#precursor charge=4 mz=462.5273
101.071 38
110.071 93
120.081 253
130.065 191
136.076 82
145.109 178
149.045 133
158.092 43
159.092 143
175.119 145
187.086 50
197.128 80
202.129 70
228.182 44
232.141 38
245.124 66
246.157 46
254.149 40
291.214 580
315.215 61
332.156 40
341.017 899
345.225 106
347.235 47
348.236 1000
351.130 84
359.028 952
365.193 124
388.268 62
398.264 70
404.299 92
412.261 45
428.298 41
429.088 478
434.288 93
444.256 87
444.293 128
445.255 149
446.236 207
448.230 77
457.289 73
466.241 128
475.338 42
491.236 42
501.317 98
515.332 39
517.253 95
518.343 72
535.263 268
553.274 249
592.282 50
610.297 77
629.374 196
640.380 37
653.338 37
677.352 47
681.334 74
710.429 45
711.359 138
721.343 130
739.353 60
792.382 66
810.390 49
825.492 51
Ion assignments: 291.21 = y1, 120.08 = immonium F, 145.11 = tag ion, 404.30 = y2, 457.29 = b3, 710.43 = b6-18, 475.34 = y3, 101.07 = immonium Q
Ranked matches: {"[iTRAQ4plex]-ALQLGTLFSPAEALK[iTRAQ4plex]": "strong, 90%"}
Precursor error: -0.4 ppm | Matched intensity: 14% | Cleavages seen: 4 of 14 | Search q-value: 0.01 | Precursor neutral mass: 1846.080 Da | Residues the ladder does not order: A1-Q3, L4-E12

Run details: This one is from Mus musculus. Sample conditions: material: sperm; itraq mix: Cmtm4 knockout and wild type. Protease used: trypsin. Data acquired on Q Exactive.